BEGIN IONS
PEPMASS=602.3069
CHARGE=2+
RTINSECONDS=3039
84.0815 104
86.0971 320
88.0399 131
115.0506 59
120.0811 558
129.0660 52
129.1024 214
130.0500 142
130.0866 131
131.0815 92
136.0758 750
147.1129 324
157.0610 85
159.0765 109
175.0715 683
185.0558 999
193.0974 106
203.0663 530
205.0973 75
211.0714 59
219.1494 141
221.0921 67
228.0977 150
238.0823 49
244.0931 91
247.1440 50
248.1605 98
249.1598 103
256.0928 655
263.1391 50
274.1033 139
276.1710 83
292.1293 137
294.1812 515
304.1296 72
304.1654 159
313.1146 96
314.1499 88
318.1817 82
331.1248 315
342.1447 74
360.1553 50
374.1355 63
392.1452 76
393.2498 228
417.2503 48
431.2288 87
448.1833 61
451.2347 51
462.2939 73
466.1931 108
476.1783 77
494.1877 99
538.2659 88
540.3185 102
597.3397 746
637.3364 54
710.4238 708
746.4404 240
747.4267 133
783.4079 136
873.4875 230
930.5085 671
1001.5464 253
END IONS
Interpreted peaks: {"immonium K-NH3": 84.0815, "immonium L/I": 86.0971, "a1": 88.0399, "immonium F": 120.0811, "int AG": 129.0660, "y1-H2O": 129.1024, "y1-NH3": 130.0866, "int SA-CO": 131.0815, "immonium Y": 136.0758, "y1": 147.1129, "int SA": 159.0765, "a2": 175.0715, "b2-H2O": 185.0558, "int GY-CO": 193.0974, "b2": 203.0663, "int GF": 205.0973, "int FV-CO": 219.1494, "int GY": 221.0921, "int FV": 247.1440, "b3-H2O": 256.0928, "b3": 274.1033, "y2-H2O": 276.1710, "int AGY": 292.1293, "y2": 294.1812, "int GFV": 304.1654, "b4-H2O": 313.1146, "int IGF": 318.1817, "b4": 331.1248, "y3": 393.2498, "int IGFV": 417.2503, "int GFVF": 451.2347, "a5": 466.1931, "b5-H2O": 476.1783, "b5": 494.1877, "y4": 540.3185, "y5": 597.3397, "y6": 710.4238, "y7": 873.4875, "y8": 930.5085, "y9": 1001.5464}
Putative peptide: DSAGYIGFVFK
ID confidence: firm
Modified residues: none
Chemical formula: C58H82N12O16
Monoisotopic mass: 1202.5972 Da
Error: +1.7 ppm
Share of listed intensity explained: 83%
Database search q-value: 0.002
Measured neutral mass: 1202.599 Da

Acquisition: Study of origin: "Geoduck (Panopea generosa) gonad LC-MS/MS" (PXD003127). The sample: organism: Panopea generosa; material: gonad. Protein digestion was performed with trypsin. Tandem mass spectra were obtained on Q Exactive by means of HCD fragmentation.